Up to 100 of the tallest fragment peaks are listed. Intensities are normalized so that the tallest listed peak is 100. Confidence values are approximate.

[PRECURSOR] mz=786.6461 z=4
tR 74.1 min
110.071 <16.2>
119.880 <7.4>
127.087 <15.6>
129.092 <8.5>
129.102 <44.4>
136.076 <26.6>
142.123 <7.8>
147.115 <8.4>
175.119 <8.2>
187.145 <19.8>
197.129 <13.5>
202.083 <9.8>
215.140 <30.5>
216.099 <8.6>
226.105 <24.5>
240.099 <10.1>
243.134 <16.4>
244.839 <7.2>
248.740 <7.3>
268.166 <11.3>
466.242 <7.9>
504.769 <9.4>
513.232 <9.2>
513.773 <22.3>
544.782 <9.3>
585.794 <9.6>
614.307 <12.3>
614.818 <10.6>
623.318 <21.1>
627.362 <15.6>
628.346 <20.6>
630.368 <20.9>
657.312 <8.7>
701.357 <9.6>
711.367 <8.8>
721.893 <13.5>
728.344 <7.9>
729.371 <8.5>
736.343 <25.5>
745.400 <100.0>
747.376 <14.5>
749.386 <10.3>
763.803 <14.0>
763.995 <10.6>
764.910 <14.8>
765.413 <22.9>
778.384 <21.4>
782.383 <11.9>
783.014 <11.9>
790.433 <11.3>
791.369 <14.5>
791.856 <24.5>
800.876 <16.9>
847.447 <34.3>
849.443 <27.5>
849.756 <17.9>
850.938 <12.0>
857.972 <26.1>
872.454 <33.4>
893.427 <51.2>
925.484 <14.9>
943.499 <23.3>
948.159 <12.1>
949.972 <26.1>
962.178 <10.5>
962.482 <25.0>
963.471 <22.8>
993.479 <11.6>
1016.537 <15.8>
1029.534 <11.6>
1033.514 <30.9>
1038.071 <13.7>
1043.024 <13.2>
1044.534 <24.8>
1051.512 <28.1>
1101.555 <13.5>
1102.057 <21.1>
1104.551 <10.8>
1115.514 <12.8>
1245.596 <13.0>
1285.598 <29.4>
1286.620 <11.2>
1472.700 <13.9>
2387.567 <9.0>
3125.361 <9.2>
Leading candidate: NIRVFDPTTNSLSVQWDHADGPVQQYR
ID confidence: 0.99
Other candidates: none in contention
Modifications: none
Elemental formula: C138H207N41O44
Mass error: +10.6 ppm
Explained intensity: 43%
Bond coverage: 16 of 26
Order not shown by the fragments: N1-F5, P7-T8, S13-Q15, P22-Q24, Q25-Y26
Peak identities: y1 +R (175.119) | y3 +QY (466.242) | y6 +PVQ (790.433) | y7 +G (847.447) | y8 +D (962.482) | y9 +A (1033.514) | y10²⁺ +H (585.794) | y11 +D (1285.598) | y12²⁺ +W (736.343) | y15²⁺ +SVQ (893.427) | y16²⁺ +L (949.972) | y17²⁺ +S (993.479) | b5 (630.368) | b6 +D (745.400) | b8 +PT (943.499) | b9 +T (1044.534) | b11²⁺ +NS (623.318) | y13-H2O²⁺ (791.369) | y13-NH3²⁺ (791.856) | b8-H2O (925.484) | b9-H2O²⁺ (513.773) | b11-H2O²⁺ (614.307) | prec-NH3⁴⁺ (782.383) | internal-PV (197.129) | internal-NS (202.083) | internal-TN (216.099) | imm(H) (110.071) | imm(Y) (136.076)

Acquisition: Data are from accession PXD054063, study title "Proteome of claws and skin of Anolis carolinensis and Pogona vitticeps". Organisms in this study: Anolis carolinensis and Pogona vitticeps. Experimental condition: material: back skin. Protease: trypsin. The mass spectrometer used was Orbitrap Exploris 480, with HCD as the fragmentation method.